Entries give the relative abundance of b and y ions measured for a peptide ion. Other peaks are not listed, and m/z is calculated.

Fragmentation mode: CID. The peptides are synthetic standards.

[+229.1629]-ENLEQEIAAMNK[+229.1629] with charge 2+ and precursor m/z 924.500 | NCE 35
359.213 [24](b1) 376.276 [42](y1) 473.256 [34](b2) 490.319 [47](y2) 586.340 [34](b3)
621.359 [60](y3) 631.834 [2](y9^2) 688.376 [1](y10^2) 692.396 [75](y4) 715.382 [76](b4)
745.398 [1](y11^2) 763.433 [100](y5) 843.441 [39](b5) 876.517 [60](y6) 972.484 [86](b6)
1005.560 [43](y7) 1085.568 [83](b7) 1133.619 [55](y8) 1156.605 [66](b8) 1227.642 [57](b9)
1262.661 [41](y9) 1358.682 [32](b10) 1375.745 [22](y10) 1472.725 [27](b11) 1489.788 [24](y11)

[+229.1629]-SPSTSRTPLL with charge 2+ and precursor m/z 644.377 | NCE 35
317.202 [52](b1) 342.239 [11](y3) 343.713 [5](y6^2) 394.237 [2](y7^2) 414.255 [7](b2)
423.238 [43](b6^2) 437.753 [20](y8^2) 443.286 [14](y4) 473.761 [27](b7^2) 486.280 [16](y9^2)
501.287 [11](b3) 522.288 [14](b8^2) 578.830 [75](b9^2) 599.388 [9](y5) 602.335 [20](b4)
686.420 [7](y6) 689.367 [9](b5) 787.467 [7](y7) 845.468 [9](b6) 874.499 [11](y8)
946.516 [5](b7) 971.552 [100](y9)

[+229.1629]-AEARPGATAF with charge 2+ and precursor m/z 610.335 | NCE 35
237.123 [5](y2) 301.207 [18](b1) 338.171 [3](y3) 406.235 [6](b6^2) 430.250 [85](b2)
441.753 [9](b7^2) 492.277 [27](b8^2) 501.287 [20](b3) 527.796 [65](b9^2) 563.282 [41](y6)
657.388 [29](b4) 719.383 [6](y7) 754.441 [1](b5) 790.421 [100](y8) 811.462 [1](b6)
882.500 [3](b7) 919.463 [25](y9) 983.547 [4](b8) 1054.584 [2](b9)

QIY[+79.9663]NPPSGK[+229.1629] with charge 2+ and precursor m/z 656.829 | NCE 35
242.150 [3](b2) 309.195 [6](y4^2) 357.721 [78](y5^2) 376.276 [20](y1) 414.742 [13](y6^2)
433.297 [26](y2) 485.180 [8](b3) 520.329 [13](y3) 536.257 [15](y7^2) 592.799 [12](y8^2)
599.223 [51](b4) 617.382 [80](y4) 696.275 [6](b5) 714.435 [100](y5) 793.328 [1](b6)
828.478 [13](y6) 880.360 [3](b7) 937.382 [4](b8) 1071.507 [14](y7) 1184.591 [1](y8)

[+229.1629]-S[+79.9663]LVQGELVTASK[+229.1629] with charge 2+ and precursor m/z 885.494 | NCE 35
376.276 [31](y1) 397.169 [17](b1) 424.276 [1](y6^2) 463.308 [35](y2) 510.253 [3](b2)
534.345 [29](y3) 581.337 [16](y9^2) 609.321 [49](b3) 635.393 [100](y4) 734.461 [45](y5)
737.380 [43](b4) 794.401 [8](b5) 847.545 [57](y6) 923.444 [28](b6) 976.588 [18](y7)
1033.609 [98](y8) 1036.528 [27](b7) 1135.596 [49](b8) 1161.668 [70](y9) 1260.736 [39](y10)
1307.681 [5](b10) 1373.820 [35](y11) 1394.713 [3](b11)

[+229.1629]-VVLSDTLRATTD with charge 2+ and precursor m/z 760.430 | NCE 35
329.239 [28](b1) 428.307 [28](b2) 541.391 [21](b3) 546.780 [5](y10^2) 557.345 [33](b8^2)
563.278 [5](y5) 592.864 [7](b9^2) 596.314 [1](y11^2) 628.423 [12](b4) 643.388 [21](b10^2)
676.362 [11](y6) 693.911 [47](b11^2) 743.450 [100](b5) 777.410 [96](y7) 844.498 [15](b6)
892.437 [9](y8) 957.582 [7](b7) 979.469 [24](y9) 1092.553 [34](y10) 1113.683 [1](b8)
1191.622 [51](y11) 1285.768 [1](b10)

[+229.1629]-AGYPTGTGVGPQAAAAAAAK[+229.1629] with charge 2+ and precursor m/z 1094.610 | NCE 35
358.229 [16](b2) 376.276 [28](y1) 447.313 [27](y2) 518.350 [32](y3) 521.292 [73](b3)
589.387 [34](y4) 618.345 [4](b4) 660.424 [34](y5) 706.907 [3](y14^2) 719.393 [19](b5)
731.461 [32](y6) 735.417 [2](y15^2) 776.414 [15](b6) 802.498 [30](y7) 834.468 [35](y17^2)
873.536 [26](y8) 877.462 [32](b7) 915.999 [13](y18^2) 934.483 [37](b8) 944.510 [9](y19^2)
1001.594 [4](y9) 1033.552 [88](b9) 1098.647 [12](y10) 1155.668 [100](y11) 1187.626 [2](b11)
1254.737 [13](y12) 1311.758 [42](y13) 1315.684 [14](b12) 1386.721 [18](b13) 1412.806 [11](y14)
1457.759 [22](b14) 1469.827 [26](y15) 1528.796 [21](b15) 1570.875 [6](y16) 1599.833 [27](b16)
1667.928 [100](y17) 1670.870 [24](b17) 1741.907 [26](b18) 1812.944 [22](b19) 1830.991 [6](y18)
1888.013 [7](y19)

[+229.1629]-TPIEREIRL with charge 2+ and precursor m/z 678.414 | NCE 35
288.203 [18](y2) 331.218 [13](b1) 401.287 [57](y3) 464.782 [1](y7^2) 478.274 [3](b6^2)
513.309 [13](y8^2) 530.330 [4](y4) 534.816 [3](b7^2) 541.355 [3](b3) 612.867 [100](b8^2)
670.397 [53](b4) 686.431 [10](y5) 826.498 [6](b5) 928.557 [3](y7) 955.541 [67](b6)
1025.610 [9](y8) 1068.625 [5](b7)

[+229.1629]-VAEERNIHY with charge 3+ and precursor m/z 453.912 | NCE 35
182.081 [8](y1) 319.140 [6](y2) 329.239 [2](b1) 351.688 [6](y5^2) 400.276 [40](b2)
407.735 [13](b5^2) 416.209 [80](y6^2) 432.224 [2](y3) 464.756 [18](b6^2) 521.298 [98](b7^2)
529.318 [49](b3) 589.828 [100](b8^2) 658.361 [3](b4)

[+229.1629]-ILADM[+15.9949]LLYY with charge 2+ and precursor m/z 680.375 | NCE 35
345.145 [78](y2) 458.229 [4](y3) 527.375 [4](b3) 789.438 [7](b5) 902.522 [22](b6)
904.412 [11](y7) 1015.606 [78](b7) 1017.496 [100](y8)

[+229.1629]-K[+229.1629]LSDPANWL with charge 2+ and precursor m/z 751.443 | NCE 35
318.181 [2](y2) 432.224 [1](y3) 451.789 [100](b4^2) 500.316 [1](b5^2) 503.261 [2](y4)
535.834 [11](b6^2) 587.428 [9](b1) 592.856 [90](b7^2) 600.314 [33](y5) 685.895 [93](b8^2)
700.512 [3](b2) 715.341 [2](y6) 787.544 [4](b3) 902.571 [80](b4) 1070.661 [7](b6)
1184.704 [8](b7)

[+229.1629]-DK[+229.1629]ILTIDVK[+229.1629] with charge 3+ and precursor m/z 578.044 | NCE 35
345.197 [11](b1) 351.731 [12](b2^2) 352.231 [2](y4^2) 376.276 [16](y1) 408.273 [26](b3^2)
464.815 [37](b4^2) 475.344 [55](y2) 515.339 [34](b5^2) 515.839 [17](y7^2) 571.881 [15](b6^2)
590.371 [21](y3) 629.395 [100](b7^2) 678.929 [11](b8^2) 694.468 [25](y8^2) 702.455 [2](b2)
703.455 [16](y4) 804.503 [25](y5) 815.539 [2](b3) 917.587 [8](y6) 928.623 [2](b4)
1029.671 [2](b5) 1030.671 [2](y7) 1257.782 [3](b7)

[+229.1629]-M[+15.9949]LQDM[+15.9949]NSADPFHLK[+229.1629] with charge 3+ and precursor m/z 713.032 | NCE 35
313.713 [55](y3^2) 376.276 [55](y1) 377.206 [9](b1) 435.774 [100](y5^2) 489.360 [64](y2)
490.290 [18](b2) 493.287 [9](y6^2) 618.348 [18](b3) 626.419 [36](y3) 733.375 [18](b4)
773.487 [9](y4) 824.404 [18](y12^2) 870.540 [45](y5) 880.411 [9](b5) 881.411 [27](b13^2)
985.567 [9](y6) 1267.550 [45](b9)